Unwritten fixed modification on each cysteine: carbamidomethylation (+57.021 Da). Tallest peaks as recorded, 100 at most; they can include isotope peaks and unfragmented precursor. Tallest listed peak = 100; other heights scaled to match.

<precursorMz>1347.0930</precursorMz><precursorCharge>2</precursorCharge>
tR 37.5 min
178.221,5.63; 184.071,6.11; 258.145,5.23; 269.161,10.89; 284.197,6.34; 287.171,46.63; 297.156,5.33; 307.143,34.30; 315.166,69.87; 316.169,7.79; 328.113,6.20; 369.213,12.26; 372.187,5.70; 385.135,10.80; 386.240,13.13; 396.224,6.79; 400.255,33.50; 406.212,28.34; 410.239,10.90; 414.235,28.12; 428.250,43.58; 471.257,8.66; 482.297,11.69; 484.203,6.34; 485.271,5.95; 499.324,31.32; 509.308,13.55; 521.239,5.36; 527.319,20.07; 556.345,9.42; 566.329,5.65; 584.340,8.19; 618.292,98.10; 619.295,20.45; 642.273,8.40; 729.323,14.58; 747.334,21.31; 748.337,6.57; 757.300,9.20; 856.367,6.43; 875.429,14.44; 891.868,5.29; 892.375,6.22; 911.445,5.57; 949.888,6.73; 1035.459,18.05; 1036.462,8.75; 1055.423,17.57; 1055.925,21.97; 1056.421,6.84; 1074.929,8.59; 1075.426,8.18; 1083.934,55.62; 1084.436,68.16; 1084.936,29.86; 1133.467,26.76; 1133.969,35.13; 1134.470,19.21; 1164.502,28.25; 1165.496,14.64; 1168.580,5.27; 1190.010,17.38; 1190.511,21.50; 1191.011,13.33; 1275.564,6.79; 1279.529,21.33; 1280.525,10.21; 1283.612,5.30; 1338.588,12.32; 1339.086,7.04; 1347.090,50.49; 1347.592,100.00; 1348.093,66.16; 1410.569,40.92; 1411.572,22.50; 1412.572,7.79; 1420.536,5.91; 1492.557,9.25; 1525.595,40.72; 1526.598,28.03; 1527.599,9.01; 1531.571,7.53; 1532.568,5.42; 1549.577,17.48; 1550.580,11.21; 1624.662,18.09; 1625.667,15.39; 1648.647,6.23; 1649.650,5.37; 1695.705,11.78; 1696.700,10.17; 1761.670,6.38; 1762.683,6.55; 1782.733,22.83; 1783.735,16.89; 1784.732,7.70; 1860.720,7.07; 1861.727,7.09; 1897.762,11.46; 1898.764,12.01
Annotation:
y2 307.143
y3 406.212
y4 521.239
y5 618.292
y6 747.334
y7 875.429
y8 1035.459
y9 1164.502
y10 1279.529
y11 1410.569
y12 1525.595
y13 1624.662
y14 1695.705
y15 1782.733
y15²⁺ 891.868
y16 1897.762
y18²⁺ 1055.423
y19²⁺ 1083.934
y20²⁺ 1133.467
y21²⁺ 1190.010
b4 315.166
b5 428.250
b6 527.319
b7 584.340
b10 911.445
b13 1168.580
b14 1283.612
y6-H2O 729.323
y19-H2O²⁺ 1074.929
b3-H2O 184.071
b4-H2O 297.156
b5-H2O 410.239
b6-H2O 509.308
b7-H2O 566.329
a4 287.171
a5 400.255
a6 499.324
a7 556.345
precursor-NH3²⁺ 1338.588
precursor²⁺ 1347.090
int(KE) 258.145
int(GII) 284.197
int(PDD) 328.113
int(GPDD) 385.135
b4 M+1 316.169
y5 M+1 619.295
y6 M+1 748.337
y15²⁺ M+1 892.375
y8 M+1 1036.462
y18²⁺ M+1 1055.925
y18²⁺ M+2 1056.421
y19-H2O²⁺ M+1 1075.426
y19²⁺ M+1 1084.436
y19²⁺ M+2 1084.936
y20²⁺ M+1 1133.969
y20²⁺ M+2 1134.470
y9 M+1 1165.496
y21²⁺ M+1 1190.511
y21²⁺ M+2 1191.011
y10 M+1 1280.525
precursor-NH3²⁺ M+1 1339.086
precursor²⁺ M+1 1347.592
precursor²⁺ M+2 1348.093
y11 M+1 1411.572
y11 M+2 1412.572
y12 M+1 1526.598
y12 M+2 1527.599
y13 M+1 1625.667
y14 M+1 1696.700
y15 M+1 1783.735
y15 M+2 1784.732
y16 M+1 1898.764
Peptide: GSGIIVGPDDSAVDMDECKEPDVCK (confidence 99%)
PTMs: only the fixed ones; Calculated mass: 2692.1666 Da; Mass error: +1.8 ppm; Bond coverage: 19 of 24; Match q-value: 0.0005; Protein match: Fibrillin-1 (FBN1, P35555); Observed mass: 2692.171 Da; Specificity: one end was not made by the enzyme; Order not fixed by the main ion series: G1-I4, P8-D9, C24-K25

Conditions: Species sampled: Homo sapiens. Proteins were cut into peptides with trypsin. Precursors were fragmented using HCD; instrument: Orbitrap Fusion Lumos.